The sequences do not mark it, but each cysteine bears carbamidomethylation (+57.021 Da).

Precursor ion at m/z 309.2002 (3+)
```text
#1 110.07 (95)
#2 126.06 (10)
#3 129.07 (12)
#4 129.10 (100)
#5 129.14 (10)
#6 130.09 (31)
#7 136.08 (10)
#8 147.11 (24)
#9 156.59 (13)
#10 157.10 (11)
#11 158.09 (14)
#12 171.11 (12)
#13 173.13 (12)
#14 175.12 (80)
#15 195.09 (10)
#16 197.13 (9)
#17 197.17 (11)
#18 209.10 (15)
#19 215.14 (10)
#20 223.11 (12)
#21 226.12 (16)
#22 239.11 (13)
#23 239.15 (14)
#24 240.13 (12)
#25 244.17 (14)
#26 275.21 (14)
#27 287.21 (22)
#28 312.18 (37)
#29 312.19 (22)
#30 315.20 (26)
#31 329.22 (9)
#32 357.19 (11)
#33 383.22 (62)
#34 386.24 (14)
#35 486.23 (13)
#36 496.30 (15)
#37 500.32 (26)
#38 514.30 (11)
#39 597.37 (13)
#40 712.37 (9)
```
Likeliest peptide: KLSPPQKK - 0.99
PTMs: none
Elemental formula: C42H76N12O11
Calculated monoisotopic mass: 924.5757 Da
Backbone bonds with an ion: 4 of 7
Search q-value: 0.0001
From protein: Protein phosphatase 1 regulatory subunit 14C (Ppp1r14c, Q8R4S0)
Order not shown by the fragments: K1-S3, P5-Q6
Peak annotations:
129.10: y1-H2O
130.09: y1-NH3
500.32: y4
147.11: y1
312.19: b3-NH3
386.24: y3-NH3
275.21: y2
597.37: y5
329.22: b3

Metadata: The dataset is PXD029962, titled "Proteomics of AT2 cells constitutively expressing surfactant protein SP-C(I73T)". Source organism: Mus musculus. Sample conditions: strain: C57BL/6J; material: isolated lung alveolar type 2 cells; genotype: Sftpc I73T knock-in (I73T/CreERT). Proteins were subjected to digestion with trypsin. Instrument = Q Exactive HF; fragmentation = HCD.